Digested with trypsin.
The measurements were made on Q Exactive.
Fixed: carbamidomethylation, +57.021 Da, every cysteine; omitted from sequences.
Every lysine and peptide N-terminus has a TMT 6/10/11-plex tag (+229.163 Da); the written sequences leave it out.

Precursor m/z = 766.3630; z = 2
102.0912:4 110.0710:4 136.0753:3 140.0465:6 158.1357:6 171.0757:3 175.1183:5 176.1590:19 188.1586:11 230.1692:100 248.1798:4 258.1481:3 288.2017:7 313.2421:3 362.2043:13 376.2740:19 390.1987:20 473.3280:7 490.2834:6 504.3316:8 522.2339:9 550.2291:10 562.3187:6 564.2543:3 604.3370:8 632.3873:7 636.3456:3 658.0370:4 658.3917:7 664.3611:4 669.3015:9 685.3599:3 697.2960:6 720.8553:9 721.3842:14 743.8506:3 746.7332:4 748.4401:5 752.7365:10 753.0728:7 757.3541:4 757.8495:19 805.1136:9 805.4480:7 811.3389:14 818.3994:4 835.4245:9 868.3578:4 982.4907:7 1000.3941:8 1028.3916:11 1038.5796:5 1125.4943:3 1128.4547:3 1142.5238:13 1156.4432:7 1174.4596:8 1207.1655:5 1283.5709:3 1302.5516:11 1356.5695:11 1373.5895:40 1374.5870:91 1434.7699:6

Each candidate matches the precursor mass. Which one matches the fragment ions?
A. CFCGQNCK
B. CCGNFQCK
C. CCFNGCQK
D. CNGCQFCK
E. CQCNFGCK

Final answer: C, CCFNGCQK. Matched b and y ion counts: 6 for A, 8 for B, 14 for C, 4 for D and 4 for E.

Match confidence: 99%
Peak assignments: 376.27: y1, 504.33: y2, 664.36: y3, 721.38: y4, 835.42: y5, 982.49: y6, 1142.52: y7, 390.20: b1, 550.23: b2, 697.30: b3, 811.34: b4, 868.36: b5, 1028.39: b6, 1156.44: b7, 818.40: y5-NH3, 1125.49: y7-NH3, 362.20: a1, 522.23: a2, 669.30: a3, 1000.39: a6, 1128.45: a7, 757.35: precursor-H2O++, 757.85: precursor-NH3++, 230.17: cleaved tag